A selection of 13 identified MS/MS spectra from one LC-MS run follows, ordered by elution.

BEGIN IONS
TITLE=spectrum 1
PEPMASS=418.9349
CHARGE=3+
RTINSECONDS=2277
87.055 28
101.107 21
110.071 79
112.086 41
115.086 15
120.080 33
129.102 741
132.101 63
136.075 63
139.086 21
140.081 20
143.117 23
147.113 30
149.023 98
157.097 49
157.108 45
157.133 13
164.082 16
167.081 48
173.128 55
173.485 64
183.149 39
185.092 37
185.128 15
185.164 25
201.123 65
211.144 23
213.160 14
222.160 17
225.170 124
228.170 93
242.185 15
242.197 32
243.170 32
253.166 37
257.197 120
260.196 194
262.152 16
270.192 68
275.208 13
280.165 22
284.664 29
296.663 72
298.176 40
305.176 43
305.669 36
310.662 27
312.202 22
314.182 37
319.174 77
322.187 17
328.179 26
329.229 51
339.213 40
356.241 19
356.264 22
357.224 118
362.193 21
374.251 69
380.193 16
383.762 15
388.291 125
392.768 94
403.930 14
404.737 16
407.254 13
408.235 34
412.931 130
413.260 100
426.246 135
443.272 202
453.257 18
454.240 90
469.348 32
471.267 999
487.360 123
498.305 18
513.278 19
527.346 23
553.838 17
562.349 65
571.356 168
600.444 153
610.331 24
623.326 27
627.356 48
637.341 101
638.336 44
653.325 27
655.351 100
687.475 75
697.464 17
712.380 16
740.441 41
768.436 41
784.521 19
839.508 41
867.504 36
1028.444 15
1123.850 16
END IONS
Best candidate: RLSNPSLVKKL (prob. 0.99)
Cleavages seen: 9 of 10
Annotation: y1 at 132.10, y2 at 260.20, y3 at 388.29, y4 at 487.36, y5 at 600.44, y6 at 687.48, y7 at 784.52, y7++ at 392.77, b2 at 270.19, b3 at 357.22, b4 at 471.27, b5++ at 284.66, b6 at 655.35, b6++ at 328.18, b7 at 768.44, b8 at 867.50, b9++ at 498.31, b10++ at 562.35, y2-H2O at 242.19, y2-NH3 at 243.17, y4-H2O at 469.35, y7-H2O++ at 383.76, b2-NH3 at 253.17, b3-H2O at 339.21, b4-H2O at 453.26, b4-NH3 at 454.24, b6-H2O at 637.34, b6-H2O++ at 319.17, b10-NH3++ at 553.84, a2 at 242.20, a3 at 329.23, a4 at 443.27, a6 at 627.36, a7 at 740.44, a8 at 839.51, parent-H2O+++ at 412.93, parent-NH3+++ at 413.26, int(PS-CO) at 157.10, int(PS-H2O) at 167.08, int(LS-CO) at 173.13, int(PS) at 185.09, int(LV-CO) at 185.16, int(LS) at 201.12, int(LV) at 213.16, int(VK) at 228.17, int(KK) at 257.20, int(PSL-H2O) at 280.17, int(PSL) at 298.18, int(VKK) at 356.26, imm(N) at 87.06, imm(K) at 101.11, imm(R-NH3) at 112.09

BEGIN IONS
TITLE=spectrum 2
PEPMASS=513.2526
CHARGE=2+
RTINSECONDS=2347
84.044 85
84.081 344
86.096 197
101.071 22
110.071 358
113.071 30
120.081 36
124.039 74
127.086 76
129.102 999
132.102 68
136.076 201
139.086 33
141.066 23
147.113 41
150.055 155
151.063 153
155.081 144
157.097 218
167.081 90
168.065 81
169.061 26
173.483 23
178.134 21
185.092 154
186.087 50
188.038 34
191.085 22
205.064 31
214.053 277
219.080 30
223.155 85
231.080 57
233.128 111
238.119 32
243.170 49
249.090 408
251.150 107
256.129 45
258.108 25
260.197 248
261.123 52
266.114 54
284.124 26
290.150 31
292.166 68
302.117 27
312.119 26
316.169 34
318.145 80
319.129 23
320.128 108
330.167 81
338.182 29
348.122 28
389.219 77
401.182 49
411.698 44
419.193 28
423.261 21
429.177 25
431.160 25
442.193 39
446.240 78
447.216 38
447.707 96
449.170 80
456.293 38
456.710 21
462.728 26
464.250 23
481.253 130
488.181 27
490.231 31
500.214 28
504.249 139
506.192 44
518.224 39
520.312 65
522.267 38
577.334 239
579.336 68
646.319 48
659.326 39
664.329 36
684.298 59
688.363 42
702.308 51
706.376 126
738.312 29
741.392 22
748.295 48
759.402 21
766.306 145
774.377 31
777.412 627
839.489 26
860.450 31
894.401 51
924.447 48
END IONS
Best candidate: TM(ox)AEGPYKI (prob. 0.99)
Cleavages seen: 8 of 8
Annotation: y1 at 132.10, y2 at 260.20, y3 at 423.26, y4 at 520.31, y5 at 577.33, y6 at 706.38, y7 at 777.41, y8 at 924.45, y8++ at 462.73, b2 at 249.09, b3 at 320.13, b4 at 449.17, b5 at 506.19, b7 at 766.31, b8 at 894.40, b8++ at 447.71, y2-NH3 at 243.17, y6-H2O at 688.36, y7-H2O at 759.40, y8-CH4SO at 860.45, b2-CH4SO at 185.09, b2-H2O at 231.08, b3-CH4SO at 256.13, b3-H2O at 302.12, b4-H2O at 431.16, b5-CH4SO at 442.19, b5-H2O at 488.18, b7-CH4SO at 702.31, b7-H2O at 748.30, a7 at 738.31, parent-CH4SO++ at 481.25, parent-H2O++ at 504.25, int(AEG) at 258.11, int(EGP-H2O) at 266.11, int(EGP) at 284.12, int(GPY) at 318.15, int(M(ox)AE) at 348.12, int(PYK) at 389.22, int(GPYK) at 446.24, imm(E-H2O) at 84.04, imm(K-NH3) at 84.08, imm(L/I) at 86.10, imm(Y) at 136.08

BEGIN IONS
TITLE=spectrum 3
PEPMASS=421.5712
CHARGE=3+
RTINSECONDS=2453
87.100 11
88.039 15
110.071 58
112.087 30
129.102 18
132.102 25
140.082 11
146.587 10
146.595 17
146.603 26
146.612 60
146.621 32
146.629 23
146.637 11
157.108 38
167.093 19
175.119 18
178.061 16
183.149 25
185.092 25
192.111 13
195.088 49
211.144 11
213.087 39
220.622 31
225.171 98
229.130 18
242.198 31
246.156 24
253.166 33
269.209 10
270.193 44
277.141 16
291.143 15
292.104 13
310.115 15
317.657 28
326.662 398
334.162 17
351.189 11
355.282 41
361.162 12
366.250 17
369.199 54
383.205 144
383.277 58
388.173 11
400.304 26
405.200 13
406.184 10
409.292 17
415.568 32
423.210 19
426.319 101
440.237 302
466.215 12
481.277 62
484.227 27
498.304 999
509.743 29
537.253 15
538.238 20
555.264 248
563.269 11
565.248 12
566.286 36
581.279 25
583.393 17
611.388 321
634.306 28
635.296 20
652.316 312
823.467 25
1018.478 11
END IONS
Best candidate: RILDIPDGHRA (prob. 0.99)
Cleavages seen: 8 of 10
Annotation: y2 at 246.16, y3++ at 192.11, y4 at 440.24, y4++ at 220.62, y5 at 555.26, y6 at 652.32, y6++ at 326.66, y7++ at 383.21, b2 at 270.19, b3 at 383.28, b4 at 498.30, b5 at 611.39, b7 at 823.47, y2-NH3 at 229.13, y4-NH3 at 423.21, y5-H2O at 537.25, y5-NH3 at 538.24, y6-H2O at 634.31, y6-NH3 at 635.30, y6-H2O++ at 317.66, b2-NH3 at 253.17, b3-NH3 at 366.25, b4-NH3 at 481.28, a2 at 242.20, a3 at 355.28, a5 at 583.39, parent-H2O+++ at 415.57, int(GH-CO) at 167.09, int(IP-CO) at 183.15, int(PD-CO) at 185.09, int(GH) at 195.09, int(IP) at 211.14, int(PD) at 213.09, int(DGH) at 310.12, int(GHR) at 351.19, int(DGHR) at 466.22, int(PDGHR) at 563.27, imm(D) at 88.04, imm(H) at 110.07, imm(R-NH3) at 112.09

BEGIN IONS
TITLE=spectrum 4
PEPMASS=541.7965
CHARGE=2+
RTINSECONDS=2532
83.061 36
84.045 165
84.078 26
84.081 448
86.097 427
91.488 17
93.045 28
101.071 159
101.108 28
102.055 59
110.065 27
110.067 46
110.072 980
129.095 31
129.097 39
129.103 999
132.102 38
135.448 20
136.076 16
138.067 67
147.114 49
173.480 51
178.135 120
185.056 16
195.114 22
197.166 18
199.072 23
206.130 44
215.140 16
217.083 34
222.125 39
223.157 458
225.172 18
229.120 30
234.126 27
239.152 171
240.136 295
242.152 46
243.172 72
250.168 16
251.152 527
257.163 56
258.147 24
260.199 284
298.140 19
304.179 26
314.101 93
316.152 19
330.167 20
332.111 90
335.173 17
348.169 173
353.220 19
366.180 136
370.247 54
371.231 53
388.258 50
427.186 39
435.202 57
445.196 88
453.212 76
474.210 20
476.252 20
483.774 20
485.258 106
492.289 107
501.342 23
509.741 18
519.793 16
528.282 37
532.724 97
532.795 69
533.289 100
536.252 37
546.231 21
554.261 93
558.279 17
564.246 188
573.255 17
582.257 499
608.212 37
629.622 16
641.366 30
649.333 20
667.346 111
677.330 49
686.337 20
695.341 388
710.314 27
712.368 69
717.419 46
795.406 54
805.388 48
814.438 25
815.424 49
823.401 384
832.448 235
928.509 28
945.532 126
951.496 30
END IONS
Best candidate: HLDSEIQKL (prob. 0.99)
Cleavages seen: 8 of 8
Annotation: y1 at 132.10, y2 at 260.20, y3 at 388.26, y4 at 501.34, y6 at 717.42, y7 at 832.45, y8 at 945.53, b2 at 251.15, b3 at 366.18, b4 at 453.21, b5 at 582.26, b6 at 695.34, b7 at 823.40, b8 at 951.50, b8++ at 476.25, y2-NH3 at 243.17, y3-H2O at 370.25, y3-NH3 at 371.23, y7-H2O at 814.44, y7-NH3 at 815.42, y8-NH3 at 928.51, b4-H2O at 435.20, b5-H2O at 564.25, b6-H2O at 677.33, b7-H2O at 805.39, a2 at 223.16, a5 at 554.26, a6 at 667.35, a7 at 795.41, parent-H2O++ at 532.80, parent-NH3++ at 533.29, int(SE-H2O) at 199.07, int(SE) at 217.08, int(LD) at 229.12, int(IQ) at 242.15, int(QK) at 257.16, int(LDS-H2O) at 298.14, int(DSE-H2O) at 314.10, int(LDS) at 316.15, int(SEI) at 330.17, int(DSE) at 332.11, int(LDSE) at 445.20, imm(E-H2O) at 84.05, imm(K-NH3) at 84.08, imm(L/I) at 86.10, imm(Q) at 101.07, imm(K) at 101.11, imm(E) at 102.06, imm(H) at 110.07

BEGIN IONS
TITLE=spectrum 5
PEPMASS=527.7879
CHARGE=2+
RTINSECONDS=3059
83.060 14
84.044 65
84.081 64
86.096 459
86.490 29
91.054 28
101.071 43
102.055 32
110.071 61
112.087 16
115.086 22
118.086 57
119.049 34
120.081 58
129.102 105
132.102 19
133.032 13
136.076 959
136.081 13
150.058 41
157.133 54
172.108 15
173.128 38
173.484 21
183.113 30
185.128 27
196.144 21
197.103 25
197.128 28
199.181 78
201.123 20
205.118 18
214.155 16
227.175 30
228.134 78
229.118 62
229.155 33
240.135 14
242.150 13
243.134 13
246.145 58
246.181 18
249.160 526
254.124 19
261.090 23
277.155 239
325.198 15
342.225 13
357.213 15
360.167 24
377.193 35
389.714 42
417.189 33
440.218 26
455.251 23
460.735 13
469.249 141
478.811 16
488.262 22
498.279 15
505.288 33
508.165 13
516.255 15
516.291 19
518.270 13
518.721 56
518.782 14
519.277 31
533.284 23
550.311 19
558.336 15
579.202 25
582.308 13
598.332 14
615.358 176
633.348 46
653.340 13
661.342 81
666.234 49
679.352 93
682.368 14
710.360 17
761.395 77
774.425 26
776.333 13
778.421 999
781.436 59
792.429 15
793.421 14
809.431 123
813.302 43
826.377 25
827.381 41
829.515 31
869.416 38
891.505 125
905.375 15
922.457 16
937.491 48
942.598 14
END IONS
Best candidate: YLYGRGVQV (prob. 0.99)
Cleavages seen: 8 of 8
Annotation: y1 at 118.09, y2 at 246.15, y5 at 558.34, y6 at 615.36, y7 at 778.42, y7++ at 389.71, y8 at 891.51, b2 at 277.16, b3 at 440.22, b5 at 653.34, b6 at 710.36, b7 at 809.43, b8 at 937.49, b8++ at 469.25, y2-H2O at 228.13, y2-NH3 at 229.12, y6-NH3 at 598.33, y7-NH3 at 761.40, b8-NH3++ at 460.74, a2 at 249.16, a6 at 682.37, a7 at 781.44, parent-H2O++ at 518.78, parent-NH3++ at 519.28, int(YGR) at 377.19, imm(Q-NH3) at 84.04, imm(L/I) at 86.10, imm(Q) at 101.07, imm(R-NH3) at 112.09, imm(Y) at 136.08

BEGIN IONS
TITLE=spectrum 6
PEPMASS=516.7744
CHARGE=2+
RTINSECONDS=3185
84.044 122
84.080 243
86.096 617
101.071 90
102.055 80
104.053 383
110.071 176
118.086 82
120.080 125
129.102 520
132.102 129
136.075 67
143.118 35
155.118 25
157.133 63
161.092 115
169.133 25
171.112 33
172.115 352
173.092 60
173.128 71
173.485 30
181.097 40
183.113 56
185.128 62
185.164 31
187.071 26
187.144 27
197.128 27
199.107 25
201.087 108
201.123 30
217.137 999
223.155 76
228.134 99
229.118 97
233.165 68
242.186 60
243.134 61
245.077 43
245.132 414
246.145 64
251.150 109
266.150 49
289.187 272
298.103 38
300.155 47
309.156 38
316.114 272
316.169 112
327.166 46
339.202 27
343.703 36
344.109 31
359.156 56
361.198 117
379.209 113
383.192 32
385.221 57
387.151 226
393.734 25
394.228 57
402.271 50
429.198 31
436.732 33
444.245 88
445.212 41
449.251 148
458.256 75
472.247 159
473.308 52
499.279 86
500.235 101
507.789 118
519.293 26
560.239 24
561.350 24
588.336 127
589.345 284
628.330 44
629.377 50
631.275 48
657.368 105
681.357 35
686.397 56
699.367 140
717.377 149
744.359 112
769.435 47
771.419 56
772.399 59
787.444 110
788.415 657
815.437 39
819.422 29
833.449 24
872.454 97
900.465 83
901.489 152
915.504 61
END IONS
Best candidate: MLAEDAIKAA (prob. 0.99)
Cleavages seen: 8 of 9
Annotation: y2 at 161.09, y3 at 289.19, y4 at 402.27, y5 at 473.31, y6 at 588.34, y7 at 717.38, y8 at 788.42, b2 at 245.13, b3 at 316.17, b4 at 445.21, b5 at 560.24, b6 at 631.28, b7 at 744.36, b8 at 872.45, b8++ at 436.73, b9++ at 472.25, y7-H2O at 699.37, a2 at 217.14, int(LA-CO) at 157.13, int(AE-CO) at 173.09, int(LA) at 185.13, int(DA) at 187.07, int(AE) at 201.09, int(IK) at 242.19, int(ED) at 245.08, int(AED-H2O) at 298.10, int(DAI) at 300.16, int(AED) at 316.11, int(AEDA) at 387.15, int(LAED) at 429.20, imm(E-H2O) at 84.04, imm(K-NH3) at 84.08, imm(L/I) at 86.10, imm(E) at 102.06, imm(M) at 104.05
Likely interfering peptide: HLQPLPTQV, 2+, precursor 516.80. Ions: y1 at 118.09, y2 at 246.15, b2 at 251.15, b3 at 379.21, y4 at 444.25, b5 at 589.35, b6 at 686.40, b7 at 787.44, b8 at 915.50

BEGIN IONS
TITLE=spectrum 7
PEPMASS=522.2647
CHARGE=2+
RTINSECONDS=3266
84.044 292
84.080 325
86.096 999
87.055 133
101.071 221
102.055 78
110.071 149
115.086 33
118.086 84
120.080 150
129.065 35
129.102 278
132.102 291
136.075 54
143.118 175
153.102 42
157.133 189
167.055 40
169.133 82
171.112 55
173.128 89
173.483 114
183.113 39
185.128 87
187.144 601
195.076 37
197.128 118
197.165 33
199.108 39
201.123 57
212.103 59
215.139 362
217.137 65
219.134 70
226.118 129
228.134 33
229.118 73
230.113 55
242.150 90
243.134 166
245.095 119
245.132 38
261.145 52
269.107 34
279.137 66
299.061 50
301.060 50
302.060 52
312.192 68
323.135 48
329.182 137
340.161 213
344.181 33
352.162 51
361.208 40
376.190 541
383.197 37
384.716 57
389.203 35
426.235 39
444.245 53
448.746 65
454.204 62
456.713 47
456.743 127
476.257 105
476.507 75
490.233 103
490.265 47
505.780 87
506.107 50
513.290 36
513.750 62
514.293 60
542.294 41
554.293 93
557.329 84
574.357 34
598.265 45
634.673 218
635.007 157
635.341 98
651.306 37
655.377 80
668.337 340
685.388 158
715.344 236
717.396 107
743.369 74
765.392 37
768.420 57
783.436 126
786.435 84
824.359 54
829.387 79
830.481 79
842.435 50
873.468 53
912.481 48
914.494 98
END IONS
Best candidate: TLNPQNPM(ox)I (prob. 0.99)
Cleavages seen: 7 of 8
Annotation: y1 at 132.10, y2 at 279.14, y3 at 376.19, y4 at 490.23, y6 at 715.34, y7 at 829.39, b2 at 215.14, b3 at 329.18, b4 at 426.24, b5 at 554.29, b6 at 668.34, b7 at 765.39, y3-CH4SO at 312.19, b2-H2O at 197.13, b6-NH3 at 651.31, a2 at 187.14, parent-CH4SO++ at 490.27, parent-NH3++ at 513.75, int(NPQ) at 340.16, int(NPQN) at 454.20, imm(Q-NH3) at 84.04, imm(L/I) at 86.10, imm(N) at 87.06, imm(Q) at 101.07
Likely interfering peptide: GLDKQIQEL, 2+, precursor 522.29. Ions: b2 at 171.11, y2 at 261.15, y3 at 389.20, b5 at 542.29, b6 at 655.38, b7 at 783.44, y7 at 873.47, b8 at 912.48

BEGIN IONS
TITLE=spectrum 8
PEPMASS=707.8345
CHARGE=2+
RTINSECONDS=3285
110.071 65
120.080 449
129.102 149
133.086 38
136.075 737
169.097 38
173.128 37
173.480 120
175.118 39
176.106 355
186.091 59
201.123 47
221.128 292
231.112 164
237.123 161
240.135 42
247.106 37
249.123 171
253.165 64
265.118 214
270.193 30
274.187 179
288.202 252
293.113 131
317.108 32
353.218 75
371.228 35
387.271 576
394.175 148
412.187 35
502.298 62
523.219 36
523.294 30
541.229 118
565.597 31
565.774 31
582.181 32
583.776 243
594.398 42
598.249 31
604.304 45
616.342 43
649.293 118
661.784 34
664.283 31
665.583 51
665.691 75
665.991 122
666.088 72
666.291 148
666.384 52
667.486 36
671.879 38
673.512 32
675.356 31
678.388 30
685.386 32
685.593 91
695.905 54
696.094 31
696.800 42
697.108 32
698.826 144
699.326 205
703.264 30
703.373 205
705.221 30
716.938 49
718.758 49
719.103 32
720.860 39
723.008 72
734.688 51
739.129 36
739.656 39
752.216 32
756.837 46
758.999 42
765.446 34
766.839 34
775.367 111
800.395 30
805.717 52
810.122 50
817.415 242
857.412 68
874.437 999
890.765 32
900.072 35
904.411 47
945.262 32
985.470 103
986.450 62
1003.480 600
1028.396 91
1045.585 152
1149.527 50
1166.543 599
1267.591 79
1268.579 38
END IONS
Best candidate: FTYEGNSNDIRV (prob. 0.99)
Cleavages seen: 11 of 11
Annotation: y2 at 274.19, y3 at 387.27, y4 at 502.30, y5 at 616.34, y6 at 703.37, y7 at 817.42, y8 at 874.44, y9 at 1003.48, y10 at 1166.54, y10++ at 583.78, y11 at 1267.59, b2 at 249.12, b3 at 412.19, b4 at 541.23, b5 at 598.25, b9 at 1028.40, b11++ at 649.29, y7-NH3 at 800.40, y8-NH3 at 857.41, y9-H2O at 985.47, y9-NH3 at 986.45, y10-NH3 at 1149.53, b2-H2O at 231.11, b3-H2O at 394.18, b4-H2O at 523.22, a2 at 221.13, parent-H2O++ at 698.83, parent-NH3++ at 699.33, int(TY-CO) at 237.12, int(TY-H2O) at 247.11, int(TY) at 265.12, int(IR) at 270.19, int(YE) at 293.11, int(SND) at 317.11, imm(F) at 120.08, imm(Y) at 136.08

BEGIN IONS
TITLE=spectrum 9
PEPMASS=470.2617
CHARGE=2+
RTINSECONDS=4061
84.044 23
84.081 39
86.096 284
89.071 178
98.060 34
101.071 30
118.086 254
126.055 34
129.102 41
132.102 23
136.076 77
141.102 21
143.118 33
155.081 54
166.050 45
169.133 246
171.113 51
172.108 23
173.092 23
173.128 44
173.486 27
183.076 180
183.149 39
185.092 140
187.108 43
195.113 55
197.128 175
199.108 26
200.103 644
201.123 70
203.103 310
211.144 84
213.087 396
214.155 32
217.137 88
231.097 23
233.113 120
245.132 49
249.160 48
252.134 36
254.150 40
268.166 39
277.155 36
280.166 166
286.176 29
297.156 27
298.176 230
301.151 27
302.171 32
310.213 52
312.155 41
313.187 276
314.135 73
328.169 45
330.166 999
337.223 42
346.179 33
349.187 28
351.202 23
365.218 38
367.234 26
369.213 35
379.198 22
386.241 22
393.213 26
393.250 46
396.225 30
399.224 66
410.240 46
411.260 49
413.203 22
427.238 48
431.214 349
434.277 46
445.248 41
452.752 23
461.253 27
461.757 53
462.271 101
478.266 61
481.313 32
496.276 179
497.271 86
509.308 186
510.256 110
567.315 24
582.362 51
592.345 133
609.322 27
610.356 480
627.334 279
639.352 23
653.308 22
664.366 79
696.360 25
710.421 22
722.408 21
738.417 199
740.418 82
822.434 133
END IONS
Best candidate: AQLPVTPDV (prob. 0.99)
Cleavages seen: 7 of 8
Annotation: y1 at 118.09, y2 at 233.11, y3 at 330.17, y4 at 431.21, y6 at 627.33, y7 at 740.42, b2 at 200.10, b3 at 313.19, b4 at 410.24, b5 at 509.31, b6 at 610.36, b8 at 822.43, y3-H2O at 312.16, y4-H2O at 413.20, y6-H2O at 609.32, y7-H2O at 722.41, b2-NH3 at 183.08, b4-NH3 at 393.21, b6-H2O at 592.35, a2 at 172.11, a5 at 481.31, a6 at 582.36, parent-H2O++ at 461.25, int(PV-CO) at 169.13, int(TP-CO) at 171.11, int(VT-CO) at 173.13, int(LP-CO) at 183.15, int(PD-CO) at 185.09, int(PV) at 197.13, int(TP) at 199.11, int(VT) at 201.12, int(LP) at 211.14, int(PD) at 213.09, int(PVT-H2O) at 280.17, int(PVT) at 298.18, int(LPV) at 310.21, int(TPD) at 314.14, int(LPVT) at 411.26, int(PVTPD) at 510.26, imm(Q-NH3) at 84.04, imm(L/I) at 86.10, imm(Q) at 101.07
Likely interfering peptide: IMTVPPPSV, 2+, precursor 470.76. Ions: b2 at 245.13, y3 at 302.17, b3 at 346.18, y4 at 399.22, b4 at 445.25, y5 at 496.28, b6 at 639.35

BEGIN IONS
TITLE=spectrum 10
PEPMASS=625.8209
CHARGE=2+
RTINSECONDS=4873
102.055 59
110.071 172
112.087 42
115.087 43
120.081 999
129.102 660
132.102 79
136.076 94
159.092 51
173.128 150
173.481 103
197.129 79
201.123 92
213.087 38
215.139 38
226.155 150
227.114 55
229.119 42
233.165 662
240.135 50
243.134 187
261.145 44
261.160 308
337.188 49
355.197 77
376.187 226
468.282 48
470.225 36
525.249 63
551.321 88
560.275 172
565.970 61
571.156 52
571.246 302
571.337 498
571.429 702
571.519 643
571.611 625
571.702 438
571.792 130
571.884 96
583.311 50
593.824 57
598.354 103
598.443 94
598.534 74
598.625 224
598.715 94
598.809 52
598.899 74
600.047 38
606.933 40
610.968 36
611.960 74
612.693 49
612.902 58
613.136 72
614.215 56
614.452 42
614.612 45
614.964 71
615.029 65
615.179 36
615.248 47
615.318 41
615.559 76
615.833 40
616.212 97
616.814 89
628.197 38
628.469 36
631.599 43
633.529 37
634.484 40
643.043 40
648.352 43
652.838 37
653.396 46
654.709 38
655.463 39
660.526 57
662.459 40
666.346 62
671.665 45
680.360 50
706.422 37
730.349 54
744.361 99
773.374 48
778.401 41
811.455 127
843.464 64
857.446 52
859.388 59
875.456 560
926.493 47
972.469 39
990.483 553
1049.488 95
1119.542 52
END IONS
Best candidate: FLDPKELM(ox)EL (prob. 0.99)
Cleavages seen: 6 of 9
Annotation: y1 at 132.10, y2 at 261.15, y6 at 778.40, y7 at 875.46, b2 at 261.16, b3 at 376.19, b7 at 843.46, b9 at 1119.54, b9++ at 560.28, y2-H2O at 243.13, y7-CH4SO at 811.46, y7-H2O at 857.45, b8-CH4SO at 926.49, a2 at 233.17, parent-CH4SO++ at 593.82, parent-H2O++ at 616.81, int(PKE-H2O) at 337.19, int(PKE) at 355.20, int(PKEL) at 468.28, int(DPKE) at 470.23, int(PKELM(ox)) at 615.32, int(PKELM(ox)E) at 744.36, imm(E) at 102.06, imm(F) at 120.08

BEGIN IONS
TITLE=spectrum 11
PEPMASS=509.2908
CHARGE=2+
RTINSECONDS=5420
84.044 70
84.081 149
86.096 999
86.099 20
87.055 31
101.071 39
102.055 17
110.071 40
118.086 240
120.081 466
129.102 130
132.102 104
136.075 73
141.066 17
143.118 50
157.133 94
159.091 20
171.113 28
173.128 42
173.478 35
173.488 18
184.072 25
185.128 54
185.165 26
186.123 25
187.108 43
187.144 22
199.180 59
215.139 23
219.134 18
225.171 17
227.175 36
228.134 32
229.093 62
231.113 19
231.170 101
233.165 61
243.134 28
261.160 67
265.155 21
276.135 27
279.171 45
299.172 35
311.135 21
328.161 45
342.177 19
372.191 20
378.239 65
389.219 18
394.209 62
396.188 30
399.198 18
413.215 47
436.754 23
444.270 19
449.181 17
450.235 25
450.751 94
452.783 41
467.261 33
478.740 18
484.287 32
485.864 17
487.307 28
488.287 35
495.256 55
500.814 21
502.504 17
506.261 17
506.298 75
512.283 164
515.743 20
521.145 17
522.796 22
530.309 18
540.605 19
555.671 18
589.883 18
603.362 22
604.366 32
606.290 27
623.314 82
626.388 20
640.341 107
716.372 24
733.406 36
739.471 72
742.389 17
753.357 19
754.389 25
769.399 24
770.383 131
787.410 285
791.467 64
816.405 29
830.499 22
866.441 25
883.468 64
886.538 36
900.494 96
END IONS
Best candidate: ALNNVQFLV (prob. 0.99)
Cleavages seen: 7 of 8
Annotation: y1 at 118.09, y2 at 231.17, y3 at 378.24, y4 at 506.30, b2 at 185.13, b3 at 299.17, b4 at 413.22, b5 at 512.28, b6 at 640.34, b7 at 787.41, b8 at 900.49, y4-H2O at 488.29, b4-NH3 at 396.19, b5-NH3 at 495.26, b6-NH3 at 623.31, b7-H2O at 769.40, b7-NH3 at 770.38, b8-NH3 at 883.47, a2 at 157.13, a5 at 484.29, int(LN) at 228.13, int(NN) at 229.09, int(FL-CO) at 233.17, int(FL) at 261.16, int(QF) at 276.14, int(NNV) at 328.16, int(LNN) at 342.18, int(QFL) at 389.22, imm(Q-NH3) at 84.04, imm(L/I) at 86.10, imm(N) at 87.06, imm(Q) at 101.07, imm(F) at 120.08

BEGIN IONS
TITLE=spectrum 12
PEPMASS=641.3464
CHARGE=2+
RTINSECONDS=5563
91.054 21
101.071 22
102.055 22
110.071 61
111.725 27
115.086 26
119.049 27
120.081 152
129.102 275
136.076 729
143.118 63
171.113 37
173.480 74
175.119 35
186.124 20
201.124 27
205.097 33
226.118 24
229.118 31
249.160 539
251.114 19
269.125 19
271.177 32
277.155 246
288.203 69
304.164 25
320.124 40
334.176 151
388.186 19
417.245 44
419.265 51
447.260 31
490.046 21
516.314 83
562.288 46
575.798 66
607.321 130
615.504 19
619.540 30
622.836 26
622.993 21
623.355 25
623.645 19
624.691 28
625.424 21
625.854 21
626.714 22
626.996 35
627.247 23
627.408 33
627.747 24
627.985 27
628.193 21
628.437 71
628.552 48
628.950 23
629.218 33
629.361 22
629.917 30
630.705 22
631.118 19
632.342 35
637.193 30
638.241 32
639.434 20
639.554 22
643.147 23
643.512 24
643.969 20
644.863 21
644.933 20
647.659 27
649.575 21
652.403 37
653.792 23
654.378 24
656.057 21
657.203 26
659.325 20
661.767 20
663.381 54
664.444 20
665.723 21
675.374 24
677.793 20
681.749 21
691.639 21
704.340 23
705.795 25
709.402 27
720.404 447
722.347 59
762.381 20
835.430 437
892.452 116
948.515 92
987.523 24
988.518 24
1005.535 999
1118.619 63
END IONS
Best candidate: YLGLDGFVERI (prob. 0.99)
Cleavages seen: 10 of 10
Annotation: y2 at 288.20, y3 at 417.25, y4 at 516.31, y5 at 663.38, y6 at 720.40, y7 at 835.43, y8 at 948.52, y9 at 1005.54, y10 at 1118.62, b2 at 277.16, b3 at 334.18, b4 at 447.26, b5 at 562.29, b10++ at 575.80, y2-NH3 at 271.18, y9-H2O at 987.52, y9-NH3 at 988.52, a2 at 249.16, a4 at 419.27, parent-H2O++ at 632.34, int(LG-CO) at 143.12, int(LG) at 171.11, int(LD-CO) at 201.12, int(GF) at 205.10, int(LD) at 229.12, int(GFV) at 304.16, int(DGF) at 320.12, imm(E) at 102.06, imm(F) at 120.08, imm(Y) at 136.08

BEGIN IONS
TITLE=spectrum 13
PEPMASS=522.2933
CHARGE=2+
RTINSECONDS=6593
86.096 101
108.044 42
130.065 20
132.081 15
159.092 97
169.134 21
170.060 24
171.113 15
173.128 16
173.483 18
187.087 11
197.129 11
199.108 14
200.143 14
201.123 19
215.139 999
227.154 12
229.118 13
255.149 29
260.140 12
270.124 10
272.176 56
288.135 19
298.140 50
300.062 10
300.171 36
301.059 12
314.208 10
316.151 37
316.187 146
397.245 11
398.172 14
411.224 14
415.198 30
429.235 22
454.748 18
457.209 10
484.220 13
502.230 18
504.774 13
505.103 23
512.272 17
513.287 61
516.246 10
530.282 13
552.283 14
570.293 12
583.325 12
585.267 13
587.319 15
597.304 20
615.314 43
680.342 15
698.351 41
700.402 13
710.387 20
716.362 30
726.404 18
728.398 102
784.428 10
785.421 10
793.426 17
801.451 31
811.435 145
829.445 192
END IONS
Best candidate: WLDSLLTPV (prob. 0.99)
Cleavages seen: 6 of 8
Annotation: y2 at 215.14, y3 at 316.19, b2 at 300.17, b3 at 415.20, b4 at 502.23, b5 at 615.31, b6 at 728.40, b7 at 829.45, y2-H2O at 197.13, y7-H2O at 726.40, b4-H2O at 484.22, b5-H2O at 597.30, b6-H2O at 710.39, b7-H2O at 811.44, a2 at 272.18, a5 at 587.32, a6 at 700.40, a7 at 801.45, parent-H2O++ at 513.29, int(TP-CO) at 171.11, int(SL-CO) at 173.13, int(TP) at 199.11, int(SL) at 201.12, int(LD) at 229.12, int(LDS-H2O) at 298.14, int(SLL) at 314.21, int(LDS) at 316.15, int(LDSL) at 429.24, imm(L/I) at 86.10, imm(W) at 159.09

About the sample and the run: organism=Homo sapiens. Sample details: run type: fraction series; strain: SK-N-MC expressing HLA-A*02:01; material: cells; health: Ewing sarcoma; treatment: interferon gamma; dose: 100 IU/mL; time: 24 h; extract: HLA class I peptides (bb7.2 immunoprecipitation); fraction: 7. The samples were not digested with a protease. Acquisition details: instrument Orbitrap Fusion, fragmentation HCD.